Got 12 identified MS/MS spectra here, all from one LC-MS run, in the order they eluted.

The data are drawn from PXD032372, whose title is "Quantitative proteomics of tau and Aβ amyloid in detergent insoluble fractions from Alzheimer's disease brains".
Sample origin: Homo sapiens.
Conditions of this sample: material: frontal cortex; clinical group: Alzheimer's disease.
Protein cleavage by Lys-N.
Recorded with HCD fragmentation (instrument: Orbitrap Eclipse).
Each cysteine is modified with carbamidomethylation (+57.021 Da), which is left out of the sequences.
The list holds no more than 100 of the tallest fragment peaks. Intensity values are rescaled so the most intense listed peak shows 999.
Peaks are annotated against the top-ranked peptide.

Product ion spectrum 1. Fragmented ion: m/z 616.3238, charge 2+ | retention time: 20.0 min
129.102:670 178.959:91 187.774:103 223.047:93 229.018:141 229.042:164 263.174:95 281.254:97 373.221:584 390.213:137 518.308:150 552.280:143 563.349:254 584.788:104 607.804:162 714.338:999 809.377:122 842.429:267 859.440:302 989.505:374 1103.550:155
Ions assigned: 373.221: y3 +PTR, 714.338: y6 +PED, 842.429: y7 +K, 989.505: y8 +F, 1103.550: y9 +N, 552.280: y9++, 390.213: b3 +KNF, 518.308: b4 +K, 859.440: b7 +PED, 607.804: precursor-NH3++
Proposed peptide: KNFKPEDPTR, near certain

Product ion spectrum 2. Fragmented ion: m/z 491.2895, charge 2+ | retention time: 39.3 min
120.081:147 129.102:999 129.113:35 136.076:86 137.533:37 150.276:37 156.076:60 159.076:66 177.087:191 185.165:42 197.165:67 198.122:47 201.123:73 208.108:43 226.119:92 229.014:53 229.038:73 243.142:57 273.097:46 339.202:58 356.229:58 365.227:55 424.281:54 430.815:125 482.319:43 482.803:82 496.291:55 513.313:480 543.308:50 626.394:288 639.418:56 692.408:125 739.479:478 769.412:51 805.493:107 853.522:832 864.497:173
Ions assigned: 177.087: y2 +SA, 365.227: b3 +KHV, 692.408: b6 +IVD, 805.493: b7 +L, 159.076: y2-H2O
Proposed peptide: KHVIVDLSA, very likely

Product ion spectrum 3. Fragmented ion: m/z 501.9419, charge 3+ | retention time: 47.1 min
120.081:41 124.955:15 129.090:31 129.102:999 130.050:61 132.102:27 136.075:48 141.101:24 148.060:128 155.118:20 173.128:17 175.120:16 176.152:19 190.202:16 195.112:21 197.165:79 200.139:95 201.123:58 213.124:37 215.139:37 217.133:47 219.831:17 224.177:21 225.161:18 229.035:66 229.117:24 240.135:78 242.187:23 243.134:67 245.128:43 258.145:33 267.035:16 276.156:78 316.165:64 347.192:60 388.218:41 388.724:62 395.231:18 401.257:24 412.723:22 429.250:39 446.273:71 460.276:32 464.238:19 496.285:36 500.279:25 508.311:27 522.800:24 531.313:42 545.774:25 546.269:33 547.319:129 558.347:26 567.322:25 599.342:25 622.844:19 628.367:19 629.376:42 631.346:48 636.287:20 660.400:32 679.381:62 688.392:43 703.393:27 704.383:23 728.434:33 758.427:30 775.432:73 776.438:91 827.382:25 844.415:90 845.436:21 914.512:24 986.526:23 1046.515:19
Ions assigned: 175.120: y1 +R, 446.273: y4 +SLA, 547.319: y5 +T, 660.400: y6 +I, 775.432: y7 +D, 388.218: y7++, 844.415: b8, 429.250: y4-NH3, 496.285: b5-H2O, 827.382: b8-NH3
Proposed peptide: KSLNANTDITSLAR, very likely
Likely interfering peptide: KIEVEKPFAIAKE/3 at m/z 501.29, with 148.060: y1, 242.187: b2, 276.156: y2, 347.192: y3, 460.276: y4, 531.313: y5, 599.342: b5

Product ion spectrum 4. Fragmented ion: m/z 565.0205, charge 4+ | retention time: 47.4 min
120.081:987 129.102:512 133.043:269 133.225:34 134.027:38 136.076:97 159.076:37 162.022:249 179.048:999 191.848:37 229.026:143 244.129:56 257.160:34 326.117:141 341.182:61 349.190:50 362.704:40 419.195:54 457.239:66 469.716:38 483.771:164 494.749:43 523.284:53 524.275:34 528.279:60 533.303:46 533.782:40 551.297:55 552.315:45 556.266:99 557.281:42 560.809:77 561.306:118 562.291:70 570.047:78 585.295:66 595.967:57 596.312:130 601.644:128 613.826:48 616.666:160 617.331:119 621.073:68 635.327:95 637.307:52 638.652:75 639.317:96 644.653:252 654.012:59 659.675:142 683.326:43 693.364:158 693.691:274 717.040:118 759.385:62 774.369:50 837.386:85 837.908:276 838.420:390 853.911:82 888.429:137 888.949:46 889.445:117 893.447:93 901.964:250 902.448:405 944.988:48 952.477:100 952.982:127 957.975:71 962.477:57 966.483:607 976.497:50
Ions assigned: 179.048: y1 +C, 326.117: y2 +F, 362.704: b7++, 483.771: b9++ +IE, 560.809: b11++ +PG, 901.964: b17++, 601.644: b17+++, 966.483: b18++ +E, 644.653: b18+++, 893.447: b17-NH3++, 957.975: b18-NH3++, 596.312: int. PGDRVA, 120.081: immonium F, 133.043: immonium C(cam)
Proposed peptide: KPGDRVAIEPGAPRENDEFC, very likely

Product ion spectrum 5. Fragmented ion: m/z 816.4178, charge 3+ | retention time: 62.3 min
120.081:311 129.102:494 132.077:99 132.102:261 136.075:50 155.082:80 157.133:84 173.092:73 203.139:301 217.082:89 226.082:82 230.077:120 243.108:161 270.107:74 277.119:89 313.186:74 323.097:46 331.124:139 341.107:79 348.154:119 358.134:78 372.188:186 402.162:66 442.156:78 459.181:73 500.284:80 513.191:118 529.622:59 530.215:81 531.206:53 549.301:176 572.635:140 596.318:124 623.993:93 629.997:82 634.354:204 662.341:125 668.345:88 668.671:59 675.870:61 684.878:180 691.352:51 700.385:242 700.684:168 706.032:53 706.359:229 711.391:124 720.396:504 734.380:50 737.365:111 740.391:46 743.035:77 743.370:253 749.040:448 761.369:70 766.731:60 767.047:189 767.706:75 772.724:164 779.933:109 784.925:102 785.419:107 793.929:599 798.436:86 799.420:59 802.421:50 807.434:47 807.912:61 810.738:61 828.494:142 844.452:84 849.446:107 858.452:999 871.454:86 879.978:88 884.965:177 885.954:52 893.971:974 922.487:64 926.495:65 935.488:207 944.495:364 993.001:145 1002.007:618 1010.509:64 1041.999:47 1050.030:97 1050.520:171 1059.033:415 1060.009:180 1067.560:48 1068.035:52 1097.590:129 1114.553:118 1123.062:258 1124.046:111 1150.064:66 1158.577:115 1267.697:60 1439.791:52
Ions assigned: 132.102: y1 +I, 203.139: y2 +A, 372.188: b4, 500.284: b5 +K, 828.494: b8 +TVK, 1097.590: b11 +GPD, 549.301: b11++, 1267.697: b13 +GL, 634.354: b13++, 684.878: b14++ +T, 1439.791: b15 +A, 720.396: b15++, 793.929: b16++ +F, 858.452: b17++ +E, 893.971: b18++ +A, 944.495: b19++ +T, 1002.007: b20++ +D, 1059.033: b21++ +N, 1123.062: b22++ +Q, 1158.577: b23++ +A, 313.186: y3-H2O, 120.081: b3-H2O++, 675.870: b14-H2O++, 711.391: b15-H2O++, 784.925: b16-H2O++, 785.419: b16-NH3++, 849.446: b17-H2O++, 884.965: b18-H2O++, 935.488: b19-H2O++, 993.001: b20-H2O++, 1050.030: b21-H2O++, 1050.520: b21-NH3++, 1114.553: b22-NH3++, 1150.064: b23-NH3++, 810.738: precursor-NH3+++, 155.082: int. GP, 173.092: int. TA, 217.082: int. TD, 230.077: int. DN, 243.108: int. NQ, 270.107: int. GPD, 277.119: int. FE, 331.124: int. TDN, 348.154: int. AFE, 358.134: int. DNQ, 402.162: int. ATDN, 459.181: int. TDNQ
Proposed peptide: KGADKTVKGPDGLTAFEATDNQAI, near certain

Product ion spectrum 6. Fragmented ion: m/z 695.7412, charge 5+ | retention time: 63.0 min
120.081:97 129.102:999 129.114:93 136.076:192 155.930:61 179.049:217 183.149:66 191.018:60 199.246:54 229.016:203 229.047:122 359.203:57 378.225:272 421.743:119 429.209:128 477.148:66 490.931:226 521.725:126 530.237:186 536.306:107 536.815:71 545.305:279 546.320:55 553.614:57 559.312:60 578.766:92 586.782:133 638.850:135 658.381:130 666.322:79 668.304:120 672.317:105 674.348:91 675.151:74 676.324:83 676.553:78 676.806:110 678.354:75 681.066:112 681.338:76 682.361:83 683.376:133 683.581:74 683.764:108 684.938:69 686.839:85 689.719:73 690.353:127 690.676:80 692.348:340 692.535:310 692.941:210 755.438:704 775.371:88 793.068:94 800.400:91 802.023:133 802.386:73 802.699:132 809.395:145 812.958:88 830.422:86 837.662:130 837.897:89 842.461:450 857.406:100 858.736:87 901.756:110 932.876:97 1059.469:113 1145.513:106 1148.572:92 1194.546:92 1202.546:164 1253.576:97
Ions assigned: 359.203: y3 +PRS, 545.305: y5 +SV, 658.381: y6 +L, 755.438: y7 +P, 378.225: y7++, 842.461: y8 +S, 421.743: y8++, 536.306: y10++ +TK, 857.406: b7, 429.209: b7++, 1059.469: b9 +SD, 530.237: b9++, 586.782: b10++ +L, 668.304: b11++ +Y, 1202.546: b20++, 802.023: b20+++, 521.725: b9-NH3++, 692.348: precursor-NH3^5, 120.081: immonium F, 129.114: immonium R, 136.076: immonium Y
Proposed peptide: KLNRDDDSDLYSPRYSFSEDTKSPLSVPRS, very likely

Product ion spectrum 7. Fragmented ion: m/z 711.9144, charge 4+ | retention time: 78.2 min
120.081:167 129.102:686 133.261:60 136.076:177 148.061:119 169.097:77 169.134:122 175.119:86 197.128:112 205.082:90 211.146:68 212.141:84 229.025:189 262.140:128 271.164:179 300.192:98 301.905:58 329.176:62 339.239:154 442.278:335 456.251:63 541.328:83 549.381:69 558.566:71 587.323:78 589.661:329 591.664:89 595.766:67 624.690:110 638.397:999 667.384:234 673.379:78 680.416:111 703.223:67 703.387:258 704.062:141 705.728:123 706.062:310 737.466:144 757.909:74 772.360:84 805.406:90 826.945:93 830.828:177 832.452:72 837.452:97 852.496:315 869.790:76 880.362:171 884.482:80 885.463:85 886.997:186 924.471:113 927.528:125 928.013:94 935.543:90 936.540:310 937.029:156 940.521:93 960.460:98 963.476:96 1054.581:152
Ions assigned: 175.119: y1 +R, 442.278: y4 +PVA, 638.397: y6 +PV, 737.466: y7 +V, 852.496: y8 +D, 339.239: b3 +KPI, 549.381: b5 +PI, 680.416: b6 +M, 935.543: b9 +PAS, 673.379: b13++, 589.661: b17+++, 940.521: b18++ +L, 1054.581: b20++ +LD, 703.387: b20+++
Proposed peptide: KPIPIMPASPQKGHAVNLLDVPVPVAR, very likely

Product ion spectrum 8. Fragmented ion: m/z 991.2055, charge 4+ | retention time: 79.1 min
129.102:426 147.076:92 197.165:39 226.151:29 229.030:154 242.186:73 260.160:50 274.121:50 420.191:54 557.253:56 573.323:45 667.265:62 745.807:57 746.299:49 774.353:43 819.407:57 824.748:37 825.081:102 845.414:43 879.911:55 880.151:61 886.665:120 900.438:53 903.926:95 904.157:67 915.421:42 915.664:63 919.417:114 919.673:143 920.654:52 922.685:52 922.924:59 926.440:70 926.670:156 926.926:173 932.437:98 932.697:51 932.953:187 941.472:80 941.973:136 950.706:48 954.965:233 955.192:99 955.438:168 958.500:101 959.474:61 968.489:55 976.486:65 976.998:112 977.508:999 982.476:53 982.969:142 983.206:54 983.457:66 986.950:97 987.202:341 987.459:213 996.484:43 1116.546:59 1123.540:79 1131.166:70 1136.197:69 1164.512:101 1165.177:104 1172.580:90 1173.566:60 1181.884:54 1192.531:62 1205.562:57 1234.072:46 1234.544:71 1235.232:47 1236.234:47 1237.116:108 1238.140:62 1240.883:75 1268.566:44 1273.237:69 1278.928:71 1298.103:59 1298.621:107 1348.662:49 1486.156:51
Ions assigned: 147.076: y1 +Q, 260.160: y2 +L, 420.191: y3 +C, 557.253: y4 +H, 745.807: y12++, 1298.103: y21++, 1240.883: y30+++, 242.186: b2 +KL, 573.323: b5 +TET, 1268.566: b10, 1172.580: b19++, 824.748: b20+++ +K, 976.486: b8-NH3, 986.950: precursor-NH3++++, 825.081: b20+++ iso1, 987.202: precursor-NH3++++ iso1, 987.459: precursor-NH3++++ iso2
Proposed peptide: KLTETCFLDCVKDFTTREVKPEETTCSEHCLQ, very likely

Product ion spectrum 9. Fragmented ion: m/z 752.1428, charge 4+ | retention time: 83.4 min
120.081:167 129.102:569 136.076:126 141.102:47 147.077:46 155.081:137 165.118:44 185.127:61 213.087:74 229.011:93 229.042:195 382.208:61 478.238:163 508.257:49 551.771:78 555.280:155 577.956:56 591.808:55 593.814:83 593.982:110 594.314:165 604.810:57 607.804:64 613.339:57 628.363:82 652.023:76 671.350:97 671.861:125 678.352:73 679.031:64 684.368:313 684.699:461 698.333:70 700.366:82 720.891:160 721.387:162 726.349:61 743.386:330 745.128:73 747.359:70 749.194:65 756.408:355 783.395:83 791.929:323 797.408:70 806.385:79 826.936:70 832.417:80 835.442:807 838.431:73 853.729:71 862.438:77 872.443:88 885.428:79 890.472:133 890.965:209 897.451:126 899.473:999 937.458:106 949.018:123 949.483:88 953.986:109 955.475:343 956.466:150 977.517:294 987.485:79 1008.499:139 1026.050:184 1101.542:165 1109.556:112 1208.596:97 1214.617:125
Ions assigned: 508.257: y8++, 671.350: y11++ +NVI, 720.891: y12++ +V, 756.408: y13++ +A, 791.929: y14++ +A, 835.442: y15++ +S, 899.473: y16++ +Q, 949.018: y17++ +V, 977.517: y18++ +G, 652.023: y18+++, 1026.050: y19++ +P, 684.368: y19+++, 628.363: b5, 743.386: b6 +D, 955.475: b8 +PD, 478.238: b8++, 1109.556: b10 +PG, 555.280: b10++, 1208.596: b11 +V, 604.810: b11++, 783.395: b15++, 213.087: y2-NH3, 826.936: y15-NH3++, 890.472: y16-H2O++, 890.965: y16-NH3++, 937.458: b8-H2O, 155.081: int. PG, 185.127: int. LA, 382.208: int. PGVQ, 684.699: y19+++ iso1, 721.387: y12++ iso1
Proposed peptide: KEKLEDPDPGVQSAAVNVICELARRNP, very likely

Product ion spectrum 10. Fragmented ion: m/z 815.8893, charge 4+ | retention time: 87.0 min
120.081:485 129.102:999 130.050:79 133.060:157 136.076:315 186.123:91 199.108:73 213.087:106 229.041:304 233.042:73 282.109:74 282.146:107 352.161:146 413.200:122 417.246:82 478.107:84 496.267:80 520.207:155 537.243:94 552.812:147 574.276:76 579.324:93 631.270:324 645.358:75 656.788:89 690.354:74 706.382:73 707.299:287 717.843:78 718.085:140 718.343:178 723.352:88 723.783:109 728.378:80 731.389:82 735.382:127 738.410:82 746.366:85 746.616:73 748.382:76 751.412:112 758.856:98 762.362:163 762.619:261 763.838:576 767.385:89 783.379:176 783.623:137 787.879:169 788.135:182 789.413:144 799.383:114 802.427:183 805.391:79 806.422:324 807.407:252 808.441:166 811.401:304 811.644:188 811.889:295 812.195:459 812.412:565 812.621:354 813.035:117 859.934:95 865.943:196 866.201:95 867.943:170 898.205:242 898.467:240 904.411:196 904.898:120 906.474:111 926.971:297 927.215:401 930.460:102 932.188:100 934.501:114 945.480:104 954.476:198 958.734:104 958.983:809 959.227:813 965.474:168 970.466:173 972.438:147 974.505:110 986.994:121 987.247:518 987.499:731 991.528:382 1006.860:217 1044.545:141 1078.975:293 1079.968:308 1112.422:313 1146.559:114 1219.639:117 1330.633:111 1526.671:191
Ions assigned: 133.060: y1 +N, 735.382: y6, 806.422: y7 +A, 934.501: y8 +K, 991.528: y9 +G, 496.267: y9++, 552.812: y10++ +L, 1219.639: y11 +D, 867.943: y16++, 970.466: y26+++, 762.362: y27++++ +H, 352.161: b3 +(ac)-ATH, 537.243: b5 +GQ, 707.299: b12++, 1526.671: b13 +I, 763.838: b13++, 904.411: b16++ +PPS, 1078.975: b19++ +YAD, 718.343: y6-NH3, 974.505: y9-NH3, 520.207: b5-NH3, 811.401: precursor-H2O++++, 811.644: precursor-NH3++++, 282.146: int. PPS, 631.270: int. PPSYAD, 120.081: immonium F, 136.076: immonium Y, 762.619: y27++++ iso1, 811.889: precursor-NH3++++ iso1
Proposed peptide: (ac)-ATHGQTCARPMCIPPSYADLGKAARDIFN, very likely

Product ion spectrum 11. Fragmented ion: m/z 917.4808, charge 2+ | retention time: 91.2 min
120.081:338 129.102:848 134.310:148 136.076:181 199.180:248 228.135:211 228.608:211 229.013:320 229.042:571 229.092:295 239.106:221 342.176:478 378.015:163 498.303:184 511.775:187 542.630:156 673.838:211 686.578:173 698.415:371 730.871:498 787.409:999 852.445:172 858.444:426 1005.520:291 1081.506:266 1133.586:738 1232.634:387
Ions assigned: 498.303: b4, 698.415: b6 +SL, 858.444: b7 +C, 1005.520: b8 +F, 1133.586: b9 +Q, 1232.634: b10 +V, 673.838: b11++ +N, 730.871: b12++ +N, 787.409: b13++ +L, 228.135: int. QV, 229.092: int. NN, 342.176: int. QVN, 120.081: immonium F
Proposed peptide: KQIQSLCFQVNNLLE, near certain

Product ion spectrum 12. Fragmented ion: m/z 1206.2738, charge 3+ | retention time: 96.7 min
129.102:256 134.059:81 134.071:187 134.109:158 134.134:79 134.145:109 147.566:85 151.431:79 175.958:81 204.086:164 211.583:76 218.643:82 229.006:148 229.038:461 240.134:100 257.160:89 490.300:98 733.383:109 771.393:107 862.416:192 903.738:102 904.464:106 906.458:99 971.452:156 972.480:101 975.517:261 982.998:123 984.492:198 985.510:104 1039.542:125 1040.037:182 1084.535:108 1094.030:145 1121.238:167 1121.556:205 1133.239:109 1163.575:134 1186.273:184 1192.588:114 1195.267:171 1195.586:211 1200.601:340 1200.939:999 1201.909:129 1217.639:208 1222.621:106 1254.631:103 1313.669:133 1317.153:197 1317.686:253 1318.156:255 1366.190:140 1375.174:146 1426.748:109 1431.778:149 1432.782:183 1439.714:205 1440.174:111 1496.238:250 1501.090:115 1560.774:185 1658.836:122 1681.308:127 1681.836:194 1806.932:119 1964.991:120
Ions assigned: 490.300: y4, 733.383: y6 +NE, 862.416: y7 +E, 975.517: y8 +L, 1217.639: y10 +NK, 1431.778: y12 +TI, 1317.153: y23++, 1163.575: y30+++, 257.160: b2 +KQ, 984.492: b8, 906.458: b16++, 1200.601: b21++, 1366.190: y24-NH3++, 240.134: b2-NH3, 1222.621: b10-H2O, 1084.535: b19-H2O++, 1432.782: y12 iso1
Proposed peptide: KQLQELEDKQNADISAMQDTINKLENELRTT, very likely